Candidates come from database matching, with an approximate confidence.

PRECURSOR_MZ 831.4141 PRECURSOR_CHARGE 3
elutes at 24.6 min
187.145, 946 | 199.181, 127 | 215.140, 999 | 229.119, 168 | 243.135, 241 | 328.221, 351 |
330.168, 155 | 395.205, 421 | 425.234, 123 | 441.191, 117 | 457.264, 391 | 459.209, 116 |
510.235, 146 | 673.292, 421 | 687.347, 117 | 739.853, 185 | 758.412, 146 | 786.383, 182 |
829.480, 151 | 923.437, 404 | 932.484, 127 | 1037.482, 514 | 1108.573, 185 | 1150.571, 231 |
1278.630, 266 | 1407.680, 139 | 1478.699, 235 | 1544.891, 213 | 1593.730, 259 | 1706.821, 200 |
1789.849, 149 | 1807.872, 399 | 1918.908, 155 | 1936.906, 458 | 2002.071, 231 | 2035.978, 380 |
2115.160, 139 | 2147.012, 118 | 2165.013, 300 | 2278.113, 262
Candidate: TLLEVETLDAEQINHLYDYGR, probability 0.99
Matched intensity: 85%; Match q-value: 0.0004; Organism: Bacillus thuringiensis; Precursor neutral mass: 2491.220 Da
Explained peaks:
m/z 215.140: b(2)
m/z 187.145: a(2)
m/z 1037.482: y(8)
m/z 1936.906: y(16)
m/z 395.205: y(3)
m/z 673.292: y(5)
m/z 923.437: y(7)
m/z 1807.872: y(15)
m/z 457.264: b(4)
m/z 2035.978: y(17)
m/z 328.221: b(3)
m/z 2165.013: y(18)
m/z 1278.630: y(10)
m/z 2278.113: y(19)
m/z 1593.730: y(13)
m/z 243.135: int(LE)
m/z 1478.699: y(12)
m/z 1150.571: y(9)
m/z 1706.821: y(14)
m/z 739.853: y(12) 2+
m/z 786.383: y(6)
m/z 229.119: int(EV)
m/z 1918.908: y(16)-H2O
m/z 330.168: int(VET)
m/z 1789.849: y(15)-H2O
m/z 510.235: y(4)
m/z 1407.680: y(11)
m/z 2147.012: y(18)-H2O
m/z 459.209: int(EVET)

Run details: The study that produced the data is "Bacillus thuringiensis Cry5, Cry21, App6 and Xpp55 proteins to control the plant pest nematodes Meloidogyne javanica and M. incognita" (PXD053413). Organism: Bacillus thuringiensis. Digestion of the proteins employed trypsin. Source instrument: TripleTOF 6600.